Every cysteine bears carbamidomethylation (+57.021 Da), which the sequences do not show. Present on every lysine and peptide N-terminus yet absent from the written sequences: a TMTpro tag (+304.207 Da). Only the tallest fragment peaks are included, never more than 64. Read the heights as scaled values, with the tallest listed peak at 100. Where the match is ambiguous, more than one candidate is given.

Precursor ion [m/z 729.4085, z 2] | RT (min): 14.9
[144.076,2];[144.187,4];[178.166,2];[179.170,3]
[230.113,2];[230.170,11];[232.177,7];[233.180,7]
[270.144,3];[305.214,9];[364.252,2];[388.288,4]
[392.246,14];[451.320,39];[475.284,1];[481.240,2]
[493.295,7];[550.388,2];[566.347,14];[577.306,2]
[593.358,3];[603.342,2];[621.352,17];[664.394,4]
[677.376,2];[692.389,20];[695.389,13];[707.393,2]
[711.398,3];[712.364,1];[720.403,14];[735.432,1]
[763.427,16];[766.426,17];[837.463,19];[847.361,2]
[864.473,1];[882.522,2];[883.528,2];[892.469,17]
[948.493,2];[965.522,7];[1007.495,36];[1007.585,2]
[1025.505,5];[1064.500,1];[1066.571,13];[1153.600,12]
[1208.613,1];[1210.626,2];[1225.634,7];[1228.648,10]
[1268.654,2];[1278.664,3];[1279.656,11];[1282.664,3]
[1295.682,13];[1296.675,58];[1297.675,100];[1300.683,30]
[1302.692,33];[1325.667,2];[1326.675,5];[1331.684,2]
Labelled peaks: int(TQ) at 230.113; intact tag at 305.214; a1 at 364.252; b1 at 392.246; y1 at 451.320; b2-H2O at 475.284; b2 at 493.295; y2 at 566.347; a3 at 593.358; b3-H2O at 603.342; b3 at 621.352; a4 at 664.394; y3-H2O at 677.376; b4 at 692.389; y3 at 695.389; precursor-H2O^2 at 720.403; a5 at 735.432; b5 at 763.427; y4 at 766.426; y5 at 837.463; a6 at 864.473; b6 at 892.469; y6-NH3 at 948.493; y6 at 965.522; b7 at 1007.495; y7 at 1066.571
Peptide call: STQAAEDK
How sure: firm, 99%
Modified residues: only the fixed ones | Precursor error: +0.4 ppm | Share of listed intensity explained: 45% | Bond coverage: 7 of 7 | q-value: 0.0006 | Termini: one end was not made by the enzyme

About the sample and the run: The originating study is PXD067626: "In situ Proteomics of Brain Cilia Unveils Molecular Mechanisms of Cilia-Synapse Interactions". In terms of species, the sample is from Mus musculus. Sample details: extract: streptavidin-enriched biotinylated proteins; fraction: fraction 3. Proteins were cut into peptides with trypsin. Ion dissociation was performed by HCD.